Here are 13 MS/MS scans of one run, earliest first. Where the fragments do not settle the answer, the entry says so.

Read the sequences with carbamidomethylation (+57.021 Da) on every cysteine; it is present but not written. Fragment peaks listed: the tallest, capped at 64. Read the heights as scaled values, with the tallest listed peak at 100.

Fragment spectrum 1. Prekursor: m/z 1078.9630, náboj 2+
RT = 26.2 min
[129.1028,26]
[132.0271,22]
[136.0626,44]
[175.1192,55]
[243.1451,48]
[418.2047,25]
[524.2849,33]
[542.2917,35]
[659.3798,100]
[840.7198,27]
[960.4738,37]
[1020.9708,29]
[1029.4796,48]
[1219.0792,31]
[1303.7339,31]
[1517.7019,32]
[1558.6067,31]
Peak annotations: y5 (659.3798), y1 (175.1192), precursor-H3PO4^2+ (1029.4796), int NK (243.1451), y8 (960.4738), b5 (542.2917), b5-H2O (524.2849), y3 (418.2047)
Ranking:
1. AENKVENES[Phospho]DEGDKIQDR picked at isotope +1: 0.90
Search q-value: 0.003

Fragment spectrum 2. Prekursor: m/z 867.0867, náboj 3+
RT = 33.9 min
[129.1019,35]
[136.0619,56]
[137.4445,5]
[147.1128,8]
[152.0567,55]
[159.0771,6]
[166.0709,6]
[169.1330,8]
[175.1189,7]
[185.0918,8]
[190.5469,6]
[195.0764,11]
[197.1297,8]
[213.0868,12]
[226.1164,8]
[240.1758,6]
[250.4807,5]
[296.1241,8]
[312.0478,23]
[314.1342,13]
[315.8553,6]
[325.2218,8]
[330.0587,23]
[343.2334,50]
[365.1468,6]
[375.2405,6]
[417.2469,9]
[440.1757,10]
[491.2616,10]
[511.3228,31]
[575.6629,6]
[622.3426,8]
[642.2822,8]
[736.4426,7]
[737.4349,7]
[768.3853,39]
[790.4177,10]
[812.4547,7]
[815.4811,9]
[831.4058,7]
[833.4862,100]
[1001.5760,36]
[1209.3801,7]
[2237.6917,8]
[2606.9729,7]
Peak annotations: y8 (833.4862), y3 (343.2334), y10 (1001.5760), y1-H2O (129.1019), y5 (511.3228), b3-H2O (314.1342), b2-H2O (213.0868), int PAPPQ (491.2616), y8^2+ (417.2469), y1 (147.1128), y3-H2O (325.2218)
Ranking:
1. ETTSGTTAEPVKNNS[Phospho]PAPPQPAPVK picked at isotope +1: 0.75

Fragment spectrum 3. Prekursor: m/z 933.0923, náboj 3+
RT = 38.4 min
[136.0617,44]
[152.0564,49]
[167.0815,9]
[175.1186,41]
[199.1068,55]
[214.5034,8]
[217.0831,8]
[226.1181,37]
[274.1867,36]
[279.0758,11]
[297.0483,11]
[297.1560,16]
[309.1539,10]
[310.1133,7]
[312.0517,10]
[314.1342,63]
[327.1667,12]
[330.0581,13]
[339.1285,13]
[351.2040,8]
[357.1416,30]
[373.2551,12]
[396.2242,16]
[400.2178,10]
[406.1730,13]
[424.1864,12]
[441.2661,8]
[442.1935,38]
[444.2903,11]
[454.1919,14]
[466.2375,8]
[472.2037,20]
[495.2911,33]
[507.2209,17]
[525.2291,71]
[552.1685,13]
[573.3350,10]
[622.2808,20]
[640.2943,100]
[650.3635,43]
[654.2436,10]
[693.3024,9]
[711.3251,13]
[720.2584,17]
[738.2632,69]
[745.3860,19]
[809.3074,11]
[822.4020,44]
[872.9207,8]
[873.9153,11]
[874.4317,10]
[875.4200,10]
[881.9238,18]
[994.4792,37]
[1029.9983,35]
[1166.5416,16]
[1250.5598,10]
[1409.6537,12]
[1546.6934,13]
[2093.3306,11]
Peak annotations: y7-H3PO4 (640.2943), y7 (738.2632), y3-H3PO4 (314.1342), y2-H3PO4 (199.1068), b9 (822.4020), b7 (650.3635), int PAGTD (442.1935), int QP (226.1181), b11 (994.4792), b22^2+ (1029.9983), b6-H2O (495.2911), y5-H3PO4 (472.2037), b19^2+ (881.9238), y7-H2O (720.2584), int PQA (297.1560), b13 (1166.5416), b5-H2O (396.2242), y8-H3PO4 (711.3251), y5-H2O (552.1685), int PAGT (327.1667), y2-H2O (279.0758), y8 (809.3074), int DT[Phospho] (297.0483), int DT (217.0831), b19-H2O^2+ (872.9207), int HGD (310.1133)
Ranking:
1. ALGTAVHGDTAGDRPGASQPQAPAGTDT[Phospho]P picked at isotope +1: 0.90

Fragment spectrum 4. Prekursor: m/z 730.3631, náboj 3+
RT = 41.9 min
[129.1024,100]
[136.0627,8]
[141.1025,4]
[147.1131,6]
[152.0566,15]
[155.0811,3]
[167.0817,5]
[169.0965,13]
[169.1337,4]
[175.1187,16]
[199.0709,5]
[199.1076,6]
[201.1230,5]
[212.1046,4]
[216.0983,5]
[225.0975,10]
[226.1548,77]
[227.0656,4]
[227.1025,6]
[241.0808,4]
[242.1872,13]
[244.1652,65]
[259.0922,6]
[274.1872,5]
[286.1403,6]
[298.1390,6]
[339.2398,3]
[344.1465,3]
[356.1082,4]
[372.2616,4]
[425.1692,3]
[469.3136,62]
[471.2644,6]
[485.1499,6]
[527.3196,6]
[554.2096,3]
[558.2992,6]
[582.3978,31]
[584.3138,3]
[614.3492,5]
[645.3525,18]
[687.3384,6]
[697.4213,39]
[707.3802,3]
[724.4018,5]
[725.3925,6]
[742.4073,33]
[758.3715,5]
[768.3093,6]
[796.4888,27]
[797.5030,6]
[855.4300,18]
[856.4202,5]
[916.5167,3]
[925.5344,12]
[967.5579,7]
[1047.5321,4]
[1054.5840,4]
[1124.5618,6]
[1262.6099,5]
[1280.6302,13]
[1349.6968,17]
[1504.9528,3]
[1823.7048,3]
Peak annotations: y1-H2O (129.1024), y2-H2O (226.1548), y2 (244.1652), y4 (469.3136), y6 (697.4213), y5 (582.3978), y7 (796.4888), y12-H2O (1349.6968), b2 (242.1872), y8 (925.5344), int N[Deamidated]GL (286.1403), y1 (147.1131), b5 (527.3196), b4-NH3^2+ (199.1076), b7-H3PO4 (724.4018), y9 (1054.5840), y3 (372.2616), int IPK (339.2398), int EVD (344.1465)
Ranking:
1. LKN[Deamidated]GLS[Phospho]QPSEEEVDIPKPK: 0.90

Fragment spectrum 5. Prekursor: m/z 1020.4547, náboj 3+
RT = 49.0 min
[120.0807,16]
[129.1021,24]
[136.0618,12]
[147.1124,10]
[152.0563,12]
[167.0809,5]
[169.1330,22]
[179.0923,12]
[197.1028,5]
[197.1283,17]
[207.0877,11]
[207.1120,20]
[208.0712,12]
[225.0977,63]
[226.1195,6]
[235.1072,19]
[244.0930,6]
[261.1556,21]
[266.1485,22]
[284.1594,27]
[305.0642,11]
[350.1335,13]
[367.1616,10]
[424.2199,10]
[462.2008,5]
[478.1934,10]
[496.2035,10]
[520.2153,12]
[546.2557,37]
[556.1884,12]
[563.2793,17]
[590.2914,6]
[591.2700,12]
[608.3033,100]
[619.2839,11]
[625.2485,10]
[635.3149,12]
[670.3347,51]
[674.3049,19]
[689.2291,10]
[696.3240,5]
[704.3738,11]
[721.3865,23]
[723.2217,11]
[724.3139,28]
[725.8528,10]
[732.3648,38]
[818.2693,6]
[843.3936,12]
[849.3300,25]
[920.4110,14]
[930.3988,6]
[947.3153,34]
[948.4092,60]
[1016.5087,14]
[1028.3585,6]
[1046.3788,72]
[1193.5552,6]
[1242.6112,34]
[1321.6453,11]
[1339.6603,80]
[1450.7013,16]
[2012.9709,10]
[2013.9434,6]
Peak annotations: y5 (608.3033), y12 (1339.6603), b9 (1046.3788), b2 (225.0977), b9-H3PO4 (948.4092), y12^2+ (670.3347), int PVSFD (546.2557), b8 (947.3153), y11 (1242.6112), int PVS (284.1594), b8-H3PO4 (849.3300), y1-H2O (129.1021), y6 (721.3865), int VP-CO (169.1330), int PVS-H2O (266.1485), y2 (261.1556), int SF-CO (207.1120), int SF (235.1072), int VP (197.1283), immonium F (120.0807), y13-NH3 (1450.7013), y9 (1016.5087), int SFD (350.1335), int PEGTHL (635.3149), b5-H3PO4 (520.2153), int PS[Phospho]EAEE (723.2217), y12-H2O (1321.6453), int PPEGTH (619.2839), b2-H2O (207.0877), y18 (2012.9709), y3 (424.2199), b6 (689.2291), int SFDQ (478.1934), y1 (147.1124), y13-NH3^2+ (725.8528), int QP (226.1195), int DQ (244.0930), b7 (818.2693), y5-H2O (590.2914), int PSYN (462.2008), a2 (197.1028)
Ranking:
1. SHPS[Phospho]EAEEVPVSFDQPPEGTHLPSYNK picked at isotope +1: 0.95
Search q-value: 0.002

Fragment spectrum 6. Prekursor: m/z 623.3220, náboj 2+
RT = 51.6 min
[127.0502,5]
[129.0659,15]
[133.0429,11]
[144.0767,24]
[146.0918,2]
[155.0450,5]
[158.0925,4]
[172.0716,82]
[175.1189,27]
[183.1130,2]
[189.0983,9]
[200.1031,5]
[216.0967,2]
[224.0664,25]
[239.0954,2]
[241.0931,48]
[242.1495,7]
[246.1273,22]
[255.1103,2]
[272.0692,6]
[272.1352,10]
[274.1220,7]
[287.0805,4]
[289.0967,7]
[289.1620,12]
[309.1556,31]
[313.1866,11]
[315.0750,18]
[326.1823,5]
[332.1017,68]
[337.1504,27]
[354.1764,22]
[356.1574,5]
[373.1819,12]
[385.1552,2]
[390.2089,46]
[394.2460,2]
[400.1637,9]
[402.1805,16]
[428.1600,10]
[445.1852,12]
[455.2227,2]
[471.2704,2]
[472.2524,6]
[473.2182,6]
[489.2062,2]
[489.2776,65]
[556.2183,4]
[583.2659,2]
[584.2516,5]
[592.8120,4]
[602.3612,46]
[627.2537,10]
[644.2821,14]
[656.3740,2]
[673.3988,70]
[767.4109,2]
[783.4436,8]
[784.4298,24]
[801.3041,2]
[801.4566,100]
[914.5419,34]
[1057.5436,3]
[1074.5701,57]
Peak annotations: y7 (801.4566), b1 (172.0716), y6 (673.3988), b2 (332.1017), y4 (489.2776), y9 (1074.5701), y3 (390.2089), y5 (602.3612), y8 (914.5419), y1 (175.1189), a1 (144.0767), y7-NH3 (784.4298), int CI-CO (246.1273), b2-NH3 (315.0750), int CIQ (402.1805), b5 (644.2821), b3 (445.1852), y3-NH3 (373.1819), y2 (289.1620), immonium C(cam) (133.0429), int IQA (313.1866), b5-NH3 (627.2537), b3-NH3 (428.1600), y2-NH3 (272.1352), y7-H2O (783.4436), int CI (274.1220), int IQ (242.1495), int CIQA (473.2182), y4-NH3 (472.2524), int QA (200.1031), y1-NH3 (158.0925), b4-NH3 (556.2183), y9-NH3 (1057.5436), y4-H2O (471.2704), y6-NH3 (656.3740), int TN (216.0967)
Ranking:
1. [Carbamyl]-QCIQAIVTNR: 0.85
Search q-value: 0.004

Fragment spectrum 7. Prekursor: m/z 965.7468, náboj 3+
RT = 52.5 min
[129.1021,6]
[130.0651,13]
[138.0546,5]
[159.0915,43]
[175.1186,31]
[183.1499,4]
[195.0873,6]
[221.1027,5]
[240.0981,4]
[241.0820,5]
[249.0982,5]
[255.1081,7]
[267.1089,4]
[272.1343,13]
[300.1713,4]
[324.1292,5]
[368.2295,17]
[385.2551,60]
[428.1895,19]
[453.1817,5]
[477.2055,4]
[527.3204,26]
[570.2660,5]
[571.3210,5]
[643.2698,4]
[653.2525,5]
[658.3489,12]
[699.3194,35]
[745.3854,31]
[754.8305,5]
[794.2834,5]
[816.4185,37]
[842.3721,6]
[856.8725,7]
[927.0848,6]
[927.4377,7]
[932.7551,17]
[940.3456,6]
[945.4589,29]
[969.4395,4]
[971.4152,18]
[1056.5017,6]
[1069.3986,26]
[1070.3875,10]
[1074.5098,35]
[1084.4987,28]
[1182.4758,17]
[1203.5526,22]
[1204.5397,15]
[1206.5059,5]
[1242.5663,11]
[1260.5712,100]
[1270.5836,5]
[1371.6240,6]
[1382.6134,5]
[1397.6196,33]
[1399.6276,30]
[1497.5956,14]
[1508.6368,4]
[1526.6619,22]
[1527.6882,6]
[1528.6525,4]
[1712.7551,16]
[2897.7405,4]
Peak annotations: y12 (1260.5712), y3 (385.2551), immonium W (159.0915), y8 (816.4185), y10 (1074.5098), y13^2+ (699.3194), y13 (1397.6196), y7 (745.3854), y1 (175.1186), b12-H3PO4 (1399.6276), y9 (945.4589), b10-H3PO4 (1084.4987), b9 (1069.3986), y11 (1203.5526), y14 (1526.6619), b4-H3PO4 (428.1895), b9-H3PO4 (971.4152), y3-NH3 (368.2295), precursor-H3PO4^3+ (932.7551), b10 (1182.4758), y15 (1712.7551), b12 (1497.5956), b2 (272.1343), y6 (658.3489), y12-H2O (1242.5663), y15^2+ (856.8725), b2-NH3 (255.1081), y9-H2O (927.4377), b8 (940.3456), y10-H2O (1056.5017), b8-H3PO4 (842.3721), int HG (195.0873), int EH-H2O (249.0982), int EHG (324.1292), b11-H3PO4 (1270.5836), y5 (571.3210), b22-H3PO4^2+ (1206.5059), b7-H2O (794.2834), y14-H2O^2+ (754.8305), b6-H3PO4 (643.2698), y17-NH3^2+ (969.4395), int IW (300.1713), y14-H2O (1508.6368), int EH (267.1089)
Ranking:
1. DRSS[Phospho]NTAQEIWEHGEEEASSGEPLR picked at isotope +1: 0.50
2. DRS[Phospho]SNTAQEIWEHGEEEASSGEPLR picked at isotope +1: 0.40
3. DRSSNT[Phospho]AQEIWEHGEEEASSGEPLR picked at isotope +1: 0.10

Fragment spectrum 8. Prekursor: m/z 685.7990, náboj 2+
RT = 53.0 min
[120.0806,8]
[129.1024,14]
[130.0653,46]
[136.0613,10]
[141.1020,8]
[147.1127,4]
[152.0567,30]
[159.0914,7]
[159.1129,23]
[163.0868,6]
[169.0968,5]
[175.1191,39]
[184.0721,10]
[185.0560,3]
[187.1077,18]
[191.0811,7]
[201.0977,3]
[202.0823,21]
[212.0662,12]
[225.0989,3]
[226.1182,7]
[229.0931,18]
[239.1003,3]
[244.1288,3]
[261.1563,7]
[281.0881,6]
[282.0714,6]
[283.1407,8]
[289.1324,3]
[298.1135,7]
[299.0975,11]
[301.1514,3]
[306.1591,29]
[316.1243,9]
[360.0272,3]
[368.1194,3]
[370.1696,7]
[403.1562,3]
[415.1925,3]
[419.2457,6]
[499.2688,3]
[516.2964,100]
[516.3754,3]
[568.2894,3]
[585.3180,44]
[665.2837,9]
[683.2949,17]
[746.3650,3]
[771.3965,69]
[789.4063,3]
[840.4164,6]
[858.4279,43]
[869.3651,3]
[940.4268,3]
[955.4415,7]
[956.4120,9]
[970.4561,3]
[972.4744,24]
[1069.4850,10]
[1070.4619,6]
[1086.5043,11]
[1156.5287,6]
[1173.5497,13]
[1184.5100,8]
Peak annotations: y4 (516.2964), y6-H3PO4 (771.3965), y5-H3PO4 (585.3180), y7-H3PO4 (858.4279), y1 (175.1191), y2 (306.1591), y8-H3PO4 (972.4744), a2 (159.1129), int SN (202.0823), b2 (187.1077), int NN (229.0931), y5 (683.2949), y10-H3PO4 (1173.5497), y9-H3PO4 (1086.5043), int SN-H2O (184.0721), y7 (956.4120), y5-H2O (665.2837), int SNN (316.1243), b3-H2O (283.1407), y9 (1184.5100), int SNN-H2O (298.1135), immonium W (159.0914), y8 (1070.4619), y3 (419.2457), b2-H2O (169.0968), y6 (869.3651), b4 (415.1925), y4-NH3 (499.2688), int NN-CO (201.0977), int SNNS (403.1562), b3 (301.1514), y2-NH3 (289.1324)
Ranking:
1. VSNNSWS[Phospho]PIMR: 0.99
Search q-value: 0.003
Specificity: one end was not made by the enzyme

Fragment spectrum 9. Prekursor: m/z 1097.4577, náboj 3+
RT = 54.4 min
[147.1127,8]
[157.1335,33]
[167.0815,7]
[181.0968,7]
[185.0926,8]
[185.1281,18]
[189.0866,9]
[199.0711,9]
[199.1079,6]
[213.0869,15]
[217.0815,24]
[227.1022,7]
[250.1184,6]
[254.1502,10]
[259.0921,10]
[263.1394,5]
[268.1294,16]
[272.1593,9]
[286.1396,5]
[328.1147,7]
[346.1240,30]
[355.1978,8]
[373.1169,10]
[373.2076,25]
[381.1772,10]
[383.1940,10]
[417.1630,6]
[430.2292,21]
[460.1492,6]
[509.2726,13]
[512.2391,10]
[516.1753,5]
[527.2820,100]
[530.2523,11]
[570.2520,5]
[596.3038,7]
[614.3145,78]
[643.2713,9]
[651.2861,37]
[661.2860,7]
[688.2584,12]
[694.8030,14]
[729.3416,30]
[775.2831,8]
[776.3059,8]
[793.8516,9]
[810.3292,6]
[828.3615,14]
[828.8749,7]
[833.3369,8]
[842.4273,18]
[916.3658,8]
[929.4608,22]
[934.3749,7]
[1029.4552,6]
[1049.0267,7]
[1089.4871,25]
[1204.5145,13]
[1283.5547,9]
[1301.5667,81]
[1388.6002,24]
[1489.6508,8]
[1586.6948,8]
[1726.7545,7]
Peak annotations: y5 (527.2820), y12 (1301.5667), y6 (614.3145), y12^2+ (651.2861), a2 (157.1335), int SEE (346.1240), y7 (729.3416), y10 (1089.4871), y3 (373.2076), int SE (217.0815), y13 (1388.6002), y9 (929.4608), y4 (430.2292), b2 (185.1281), y8 (842.4273), int PTS-H2O (268.1294), int PD (213.0869), y13^2+ (694.8030), y16-H3PO4^2+ (828.3615), y11 (1204.5145), y5-H2O (509.2726), int PDCSLD (688.2584), b3-H2O (254.1502), int PDC (373.1169), int PGPE (381.1772), b4-H2O (383.1940), b5-H2O (512.2391), int EE (259.0921), int TS (189.0866), b3 (272.1593), y12-H2O (1283.5547), int SE-H2O (199.0711), y15^2+ (793.8516), y1 (147.1127), y3-H2O (355.1978), int SP (185.0926), y15 (1586.6948), y14 (1489.6508), int PE (227.1022), int PT-H2O (181.0968), int SEE-H2O (328.1147), y6-H2O (596.3038), int SP-H2O (167.0815), y17-H3PO4 (1726.7545), int PT (199.1079), int SPDC (460.1492), int PTS (286.1396)
Ranking:
1. ALSEEM[Oxidation]GDTLEEGSAS[Phospho]PTSPDCSLDSPGPEK picked at isotope +1: 0.80
2. ALSEEMGDTLEEGS[Phospho]ASP[Oxidation]TSPDCSLDSPGPEK picked at isotope +1: 0.05

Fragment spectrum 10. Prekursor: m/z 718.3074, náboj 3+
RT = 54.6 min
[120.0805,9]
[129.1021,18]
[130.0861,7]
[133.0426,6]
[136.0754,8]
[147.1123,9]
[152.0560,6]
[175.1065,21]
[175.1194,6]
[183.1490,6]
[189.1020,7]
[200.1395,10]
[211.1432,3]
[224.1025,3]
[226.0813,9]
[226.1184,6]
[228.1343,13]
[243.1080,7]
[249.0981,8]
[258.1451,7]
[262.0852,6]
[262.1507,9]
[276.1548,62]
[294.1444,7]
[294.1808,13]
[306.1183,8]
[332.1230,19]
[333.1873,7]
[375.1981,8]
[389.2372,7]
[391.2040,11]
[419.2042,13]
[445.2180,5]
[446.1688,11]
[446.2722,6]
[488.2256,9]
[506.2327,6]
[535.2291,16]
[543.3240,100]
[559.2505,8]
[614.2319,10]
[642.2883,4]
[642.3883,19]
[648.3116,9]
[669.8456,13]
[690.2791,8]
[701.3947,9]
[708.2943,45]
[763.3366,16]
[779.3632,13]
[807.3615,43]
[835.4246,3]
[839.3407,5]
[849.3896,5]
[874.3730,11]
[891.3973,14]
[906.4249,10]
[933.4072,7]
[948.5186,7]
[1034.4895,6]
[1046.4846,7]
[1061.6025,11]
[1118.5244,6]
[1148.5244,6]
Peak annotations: y5 (543.3240), y6 (642.3883), b3-H3PO4 (332.1230), b4-H3PO4 (446.1688), immonium F (120.0805), y2 (262.1507), b5-H3PO4 (559.2505), y3 (333.1873), y4 (446.2722), y1 (175.1194), immonium C(cam) (133.0426)
Ranking:
1. S[Phospho]FDNLTTTCENM[Oxidation]VPLASR picked at isotope +1: 0.90

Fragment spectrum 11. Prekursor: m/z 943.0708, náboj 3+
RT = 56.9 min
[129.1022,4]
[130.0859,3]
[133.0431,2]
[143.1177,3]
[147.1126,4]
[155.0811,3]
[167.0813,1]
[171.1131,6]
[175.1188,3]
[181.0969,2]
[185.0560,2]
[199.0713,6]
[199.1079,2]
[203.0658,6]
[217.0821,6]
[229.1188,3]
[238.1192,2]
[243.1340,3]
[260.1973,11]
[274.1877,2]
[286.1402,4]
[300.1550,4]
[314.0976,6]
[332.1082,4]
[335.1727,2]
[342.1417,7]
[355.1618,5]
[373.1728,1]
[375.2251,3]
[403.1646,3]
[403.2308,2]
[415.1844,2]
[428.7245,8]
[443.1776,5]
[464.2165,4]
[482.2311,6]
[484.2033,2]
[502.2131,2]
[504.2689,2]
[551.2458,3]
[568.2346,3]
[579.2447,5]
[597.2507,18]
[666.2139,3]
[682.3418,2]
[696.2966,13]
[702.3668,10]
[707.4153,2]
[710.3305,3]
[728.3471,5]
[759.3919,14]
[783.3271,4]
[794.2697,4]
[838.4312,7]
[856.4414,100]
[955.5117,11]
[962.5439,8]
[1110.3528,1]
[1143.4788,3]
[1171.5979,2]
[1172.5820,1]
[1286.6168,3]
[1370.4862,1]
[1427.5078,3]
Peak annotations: y8 (856.4414), int PGPTED (597.2507), y7 (759.3919), b7-H3PO4 (696.2966), y2 (260.1973), y9 (955.5117), y6 (702.3668), y8^2+ (428.7245), y8-H2O (838.4312), b4-H3PO4 (342.1417), int SE-H2O (199.0713), int GL (171.1131), int SE (217.0821), int DSE-H2O (314.0976), int DS (203.0658), int PEQ (355.1618), int PTED (443.1776), y1 (147.1126), y1-H2O (129.1022), int DSE (332.1082), b8-H3PO4 (783.3271), b7 (794.2697), int GLD (286.1402), int LEG (300.1550), int LE (243.1340), b6 (666.2139), int PG (155.0811), y3 (375.2251), int GL-CO (143.1177), y12 (1286.6168), b11-H3PO4 (1143.4788), b6-H3PO4 (568.2346), b13 (1427.5078), int CLE (403.1646), int LD (229.1188), y1-NH3 (130.0859), int PT-H2O (181.0969), int PT (199.1079), y4 (504.2689), y11 (1171.5979), int DS-H2O (185.0560), immonium C(cam) (133.0431), int EGLD (415.1844), int GLDS (373.1728), b12 (1370.4862), b10-H2O (1110.3528)
Ranking:
1. ASNS[Phospho]PEQSSCLEGLDSEVPGPTEDLK picked at isotope +1: 0.85
2. AS[Phospho]NSPEQSSCLEGLDSEVPGPTEDLK picked at isotope +1: 0.15
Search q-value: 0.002

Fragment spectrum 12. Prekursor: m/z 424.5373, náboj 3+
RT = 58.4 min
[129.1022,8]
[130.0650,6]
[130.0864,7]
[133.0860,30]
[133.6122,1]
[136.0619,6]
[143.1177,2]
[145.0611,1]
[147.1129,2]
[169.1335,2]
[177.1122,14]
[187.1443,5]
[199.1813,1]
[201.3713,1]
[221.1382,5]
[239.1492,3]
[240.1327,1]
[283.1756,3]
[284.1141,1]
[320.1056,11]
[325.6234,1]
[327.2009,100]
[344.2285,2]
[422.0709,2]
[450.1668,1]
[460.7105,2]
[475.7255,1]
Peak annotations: no ion series assigned
Ranking: not identified

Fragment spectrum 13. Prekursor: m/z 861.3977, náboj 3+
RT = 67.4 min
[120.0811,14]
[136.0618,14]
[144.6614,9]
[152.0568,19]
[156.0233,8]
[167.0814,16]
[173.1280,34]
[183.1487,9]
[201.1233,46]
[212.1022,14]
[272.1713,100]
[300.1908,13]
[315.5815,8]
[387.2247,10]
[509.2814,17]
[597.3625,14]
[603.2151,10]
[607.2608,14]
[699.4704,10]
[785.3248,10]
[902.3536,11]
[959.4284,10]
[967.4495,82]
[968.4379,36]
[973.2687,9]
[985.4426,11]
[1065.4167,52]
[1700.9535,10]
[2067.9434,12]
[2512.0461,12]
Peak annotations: y2 (272.1713), y9-H3PO4 (967.4495), y9 (1065.4167), b2 (201.1233), a2 (173.1280), y5-H3PO4 (509.2814), y5 (607.2608), int PN (212.1022), b6 (597.3625), b3 (300.1908), b4 (387.2247)
Ranking:
1. SLVSPIPS[Phospho]PTGTISVPNSCPAS[Phospho]PR picked at isotope +1: 0.50
2. SLVSPIPSPTGTIS[Phospho]VPNSCPAS[Phospho]PR picked at isotope +1: 0.20
3. SLVSPIPSPTGT[Phospho]ISVPNSCPAS[Phospho]PR picked at isotope +1: 0.10

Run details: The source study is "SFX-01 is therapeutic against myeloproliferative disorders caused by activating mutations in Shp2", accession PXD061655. The sample is from Mus musculus. The study tests whether the sulforaphane complex SFX-01 inhibits hyperactive Shp2 in a Ptpn11 D61G mouse model of Noonan syndrome. For phosphoproteomics, CD11b+ myeloid bone marrow cells from wild-type or Ptpn11 D61G heterozygous mice were treated with PBS or 10 µM SFX-01 for 2 h, and their phosphopeptides were profiled. Protease for the digest: trypsin. The mass spectrometer was Q Exactive.